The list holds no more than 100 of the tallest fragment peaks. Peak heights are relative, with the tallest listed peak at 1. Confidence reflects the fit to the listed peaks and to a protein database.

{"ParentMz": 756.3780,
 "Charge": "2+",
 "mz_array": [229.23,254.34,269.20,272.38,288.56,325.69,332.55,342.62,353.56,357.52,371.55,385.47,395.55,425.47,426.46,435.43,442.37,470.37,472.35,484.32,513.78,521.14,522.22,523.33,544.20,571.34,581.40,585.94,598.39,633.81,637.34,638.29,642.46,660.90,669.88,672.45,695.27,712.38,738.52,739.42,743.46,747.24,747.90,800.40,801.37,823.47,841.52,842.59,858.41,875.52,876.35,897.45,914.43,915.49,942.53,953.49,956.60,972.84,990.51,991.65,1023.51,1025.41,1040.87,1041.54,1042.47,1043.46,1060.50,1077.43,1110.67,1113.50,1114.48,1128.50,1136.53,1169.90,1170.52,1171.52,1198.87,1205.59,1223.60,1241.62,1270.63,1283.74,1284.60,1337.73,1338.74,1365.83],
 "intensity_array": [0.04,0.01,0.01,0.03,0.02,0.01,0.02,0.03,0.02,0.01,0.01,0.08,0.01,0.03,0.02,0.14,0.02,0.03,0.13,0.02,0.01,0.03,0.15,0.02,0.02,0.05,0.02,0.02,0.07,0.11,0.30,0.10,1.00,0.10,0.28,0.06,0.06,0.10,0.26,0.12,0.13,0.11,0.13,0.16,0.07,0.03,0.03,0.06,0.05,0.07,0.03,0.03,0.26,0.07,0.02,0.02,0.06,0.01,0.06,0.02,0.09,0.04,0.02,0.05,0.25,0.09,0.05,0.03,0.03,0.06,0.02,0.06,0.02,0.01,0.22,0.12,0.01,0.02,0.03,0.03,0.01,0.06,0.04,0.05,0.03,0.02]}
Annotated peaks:
  435.43 y3
  522.22 y4
  637.34 y5
  800.40 y6
  914.43 y7
  1042.47 y8
  1113.50 y9
  1170.52 y10
  1283.74 y11
  642.46 y11++
  229.23 b2
  470.37 b5
  598.39 b6
  712.38 b7
  875.52 b8
  990.51 b9
  1077.43 b10
  1337.73 b12
  897.45 y7-NH3
  1025.41 y8-NH3
  695.27 b7-NH3
  858.41 b8-NH3
  1060.50 b10-NH3
  442.37 a5
  747.24 precursor-H2O++
  523.33 y4 M+1
  638.29 y5 M+1
  801.37 y6 M+1
  876.35 b8 M+1
  915.49 y7 M+1
  991.65 b9 M+1
  1043.46 y8 M+1
  1114.48 y9 M+1
  1171.52 y10 M+1
  1284.60 y11 M+1
  1338.74 b12 M+1
Peptide: VELGAQNYN[Deamidated]SFLR (98%)
Modifications: deamidation on N9
Molecular formula: C67H102N18O22
Precursor mass error: -0.1 ppm
Matched intensity: 62%
Cleavages seen: 10 of 12
Organism: Synechocystis sp.
Observed mass: 1510.741 Da
Residues the ladder does not order: V1-E2, F11-L12

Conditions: The sample material stems from Synechocystis sp. PCC 6803. Proteolytic enzyme: trypsin. The experiment used LTQ Orbitrap Velos as its mass spectrometer. The fragment scans are low resolution (about ±0.5 m/z).